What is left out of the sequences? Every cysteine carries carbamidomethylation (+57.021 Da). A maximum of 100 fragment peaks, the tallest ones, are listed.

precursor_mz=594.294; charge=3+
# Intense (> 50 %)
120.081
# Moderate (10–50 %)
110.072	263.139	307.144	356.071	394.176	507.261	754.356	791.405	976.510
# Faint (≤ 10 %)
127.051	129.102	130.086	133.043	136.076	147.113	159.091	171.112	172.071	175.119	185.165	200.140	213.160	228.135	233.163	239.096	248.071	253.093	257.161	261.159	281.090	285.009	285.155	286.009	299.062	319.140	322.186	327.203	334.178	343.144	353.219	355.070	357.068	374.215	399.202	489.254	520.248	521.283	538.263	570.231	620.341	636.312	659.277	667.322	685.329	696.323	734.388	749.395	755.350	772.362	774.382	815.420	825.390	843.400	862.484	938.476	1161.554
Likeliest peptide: ALHDTFSAFGNILSCK [confident, 99%]
Formula: C79H121N21O24S
Monoisotopic mass: 1779.8614 Da
Protein's organism: Solanum lycopersicum
Measured neutral mass: 1779.860 Da
Residues the ladder does not order: A1-H3, D4-T5
Fragment annotation:
| m/z | ion |
|---|---|
| 147.113 | y1 |
| 307.144 | y2 |
| 394.176 | y3 |
| 507.261 | y4 |
| 620.341 | y5 |
| 734.388 | y6 |
| 791.405 | y7 |
| 938.476 | y8 |
| 322.186 | b3 |
| 538.263 | b5 |
| 685.329 | b6 |
| 772.362 | b7 |
| 843.400 | b8 |
| 129.102 | y1-H2O |
| 130.086 | y1-NH3 |
| 489.254 | y4-H2O |
| 774.382 | y7-NH3 |
| 520.248 | b5-H2O |
| 667.322 | b6-H2O |
| 754.356 | b7-H2O |
| 825.390 | b8-H2O |
| 172.071 | int GN |
| 200.140 | int NI-CO |
| 228.135 | int NI |
| 248.071 | int SC |
| 253.093 | int HD |
| 285.155 | int GNI |
| 319.140 | int FGN |
| 110.072 | imm(H) |
| 120.081 | imm(F) |
| 133.043 | imm(C(cam)) |

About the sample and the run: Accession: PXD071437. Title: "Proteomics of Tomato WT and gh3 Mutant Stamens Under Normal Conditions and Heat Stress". Sampled organism(s): Solanum lycopersicum. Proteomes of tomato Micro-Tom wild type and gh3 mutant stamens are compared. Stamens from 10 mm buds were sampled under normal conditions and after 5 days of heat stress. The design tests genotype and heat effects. Experimental condition: strain: Micro-Tom; material: stamens from 10 mm floral buds. Proteins were digested with trypsin. Measurements were performed with Q Exactive as the instrument.